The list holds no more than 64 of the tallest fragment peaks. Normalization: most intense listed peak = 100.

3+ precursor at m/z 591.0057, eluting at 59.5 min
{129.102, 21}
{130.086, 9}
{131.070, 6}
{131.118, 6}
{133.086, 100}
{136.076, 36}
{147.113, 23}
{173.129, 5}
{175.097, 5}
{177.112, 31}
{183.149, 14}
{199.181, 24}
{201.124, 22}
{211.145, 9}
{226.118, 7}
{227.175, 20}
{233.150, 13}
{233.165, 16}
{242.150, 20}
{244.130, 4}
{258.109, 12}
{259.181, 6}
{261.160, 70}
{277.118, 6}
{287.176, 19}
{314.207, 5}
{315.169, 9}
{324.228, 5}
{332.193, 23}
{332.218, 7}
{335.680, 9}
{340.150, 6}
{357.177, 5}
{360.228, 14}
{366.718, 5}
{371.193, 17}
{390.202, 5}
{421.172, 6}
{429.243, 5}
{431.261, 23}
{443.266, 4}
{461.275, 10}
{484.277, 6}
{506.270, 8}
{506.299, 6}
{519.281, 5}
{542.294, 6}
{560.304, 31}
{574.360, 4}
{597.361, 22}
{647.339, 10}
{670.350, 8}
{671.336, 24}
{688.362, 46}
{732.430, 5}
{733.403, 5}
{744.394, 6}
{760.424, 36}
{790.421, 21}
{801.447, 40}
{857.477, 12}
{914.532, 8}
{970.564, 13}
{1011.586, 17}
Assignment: LLLQEYPLLQEVANK (99%)
Modifications: none; Chemical formula: C82H135N19O24; Precursor mass error: +1.4 ppm; Matched intensity: 57%; Bonds covered: 10 of 14; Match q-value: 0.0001; Measured neutral mass: 1769.995 Da; Residues whose order the peaks leave open: L3-E5, A13-N14
Annotated peaks: 688.362 is y6 | 801.447 is y7 | 136.076 is Y immonium | 760.424 is b6 | 560.304 is y5 | 671.336 is y6-NH3 | 199.181 is a2 | 332.193 is y3 | 431.261 is y4 | 147.113 is y1 | 597.361 is b5 | 129.102 is y1-H2O | 227.175 is b2 | 242.150 is internal LQ | 1011.586 is y9 | 371.193 is internal LQE | 183.149 is internal PL-CO | 970.564 is b8 | 857.477 is b7 | 258.109 is internal QE | 211.145 is internal PL | 315.169 is y3-NH3 | 130.086 is y1-NH3 | 335.680 is y6-H2O++ | 670.350 is y6-H2O | 914.532 is y8 | 542.294 is y5-H2O | 484.277 is internal LLQE | 506.299 is y9++ | 421.172 is internal QEY | 732.430 is a6 | 324.228 is internal PLL | 357.177 is internal QEV | 244.130 is y2-NH3

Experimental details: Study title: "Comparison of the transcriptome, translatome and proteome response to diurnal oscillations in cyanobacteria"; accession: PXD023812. Taxon: Synechocystis sp. PCC 6803 substr. GT-I. Sample conditions: strain: PCC 6803 substrain GT-I; material: cells; medium: BG-11; setting: turbidostat photobioreactor, artificial day-night light regime, 7% CO2. Digest: trypsin. The fragmentation method was HCD, and the measurements were made on Q Exactive HF.